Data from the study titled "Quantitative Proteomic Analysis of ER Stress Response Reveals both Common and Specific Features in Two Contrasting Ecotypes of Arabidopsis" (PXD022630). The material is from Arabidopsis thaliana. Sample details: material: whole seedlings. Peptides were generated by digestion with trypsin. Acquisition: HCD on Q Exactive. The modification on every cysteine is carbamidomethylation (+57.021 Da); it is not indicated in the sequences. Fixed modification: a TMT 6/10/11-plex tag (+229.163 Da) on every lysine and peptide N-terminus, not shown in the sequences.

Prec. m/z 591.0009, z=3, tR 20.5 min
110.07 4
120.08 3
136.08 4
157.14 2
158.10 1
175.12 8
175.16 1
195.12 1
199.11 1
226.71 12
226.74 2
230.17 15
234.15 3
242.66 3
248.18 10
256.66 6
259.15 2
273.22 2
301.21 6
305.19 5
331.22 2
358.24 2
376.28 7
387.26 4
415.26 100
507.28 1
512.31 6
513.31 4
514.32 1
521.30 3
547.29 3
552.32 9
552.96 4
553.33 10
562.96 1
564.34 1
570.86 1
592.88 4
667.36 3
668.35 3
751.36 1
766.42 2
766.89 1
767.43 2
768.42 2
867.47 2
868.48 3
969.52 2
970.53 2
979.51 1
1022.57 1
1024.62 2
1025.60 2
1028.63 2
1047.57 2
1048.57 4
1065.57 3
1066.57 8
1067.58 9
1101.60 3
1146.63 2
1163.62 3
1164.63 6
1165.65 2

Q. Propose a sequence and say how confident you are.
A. ANPPPPTTVDYITR
Conf.: secure, 99%

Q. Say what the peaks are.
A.
| m/z | ion |
|---|---|
| 136.08 | Y immonium |
| 158.10 | y1-NH3 |
| 175.12 | y1 |
| 195.12 | int(PP) |
| 199.11 | int(PT) |
| 230.17 | tag ion |
| 259.15 | y2-NH3 |
| 273.22 | a1 |
| 301.21 | b1 |
| 387.26 | a2 |
| 415.26 | b2 |
| 512.31 | b3 |
| 552.32 | y4 |
| 667.36 | y5 |
| 766.42 | y6 |
| 867.47 | y7 |
| 1047.57 | y9-H2O |
| 1065.57 | y9 |

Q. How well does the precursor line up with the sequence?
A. The expected m/z is 590.9911, making the error +16.6 ppm.

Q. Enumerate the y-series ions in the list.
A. y1, y4, y5, y6, y7 and y9.